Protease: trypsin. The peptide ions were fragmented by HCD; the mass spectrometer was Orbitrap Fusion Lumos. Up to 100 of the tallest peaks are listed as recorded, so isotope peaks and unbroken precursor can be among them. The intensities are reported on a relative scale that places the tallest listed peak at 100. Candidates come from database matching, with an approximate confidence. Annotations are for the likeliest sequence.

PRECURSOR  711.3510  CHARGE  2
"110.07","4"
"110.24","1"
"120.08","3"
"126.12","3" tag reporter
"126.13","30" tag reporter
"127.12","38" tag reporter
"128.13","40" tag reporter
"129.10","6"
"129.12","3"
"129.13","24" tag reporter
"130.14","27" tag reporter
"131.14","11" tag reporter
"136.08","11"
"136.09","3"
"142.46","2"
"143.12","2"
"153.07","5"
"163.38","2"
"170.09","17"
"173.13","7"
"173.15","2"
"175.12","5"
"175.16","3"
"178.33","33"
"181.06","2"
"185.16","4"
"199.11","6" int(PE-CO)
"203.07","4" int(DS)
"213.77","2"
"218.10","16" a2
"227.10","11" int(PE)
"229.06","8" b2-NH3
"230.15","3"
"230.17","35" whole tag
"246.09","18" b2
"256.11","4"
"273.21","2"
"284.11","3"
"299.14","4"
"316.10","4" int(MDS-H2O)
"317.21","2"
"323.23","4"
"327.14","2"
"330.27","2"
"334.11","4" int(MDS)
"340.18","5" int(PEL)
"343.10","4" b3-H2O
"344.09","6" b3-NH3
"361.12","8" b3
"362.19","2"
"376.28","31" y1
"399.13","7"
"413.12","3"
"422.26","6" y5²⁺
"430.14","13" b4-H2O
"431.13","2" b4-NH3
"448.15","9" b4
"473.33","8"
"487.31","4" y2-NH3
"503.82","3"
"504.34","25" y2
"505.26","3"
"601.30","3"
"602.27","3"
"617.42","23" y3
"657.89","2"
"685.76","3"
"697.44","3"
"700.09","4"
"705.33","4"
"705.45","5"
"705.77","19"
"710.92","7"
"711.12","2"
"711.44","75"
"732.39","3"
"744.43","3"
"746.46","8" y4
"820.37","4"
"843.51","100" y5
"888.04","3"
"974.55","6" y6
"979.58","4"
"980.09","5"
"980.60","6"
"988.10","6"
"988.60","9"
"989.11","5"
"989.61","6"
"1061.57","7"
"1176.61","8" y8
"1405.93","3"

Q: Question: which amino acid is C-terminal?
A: That is lysine (K).

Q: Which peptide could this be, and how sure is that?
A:
1. NMDSMPELQK(tmt), 0.99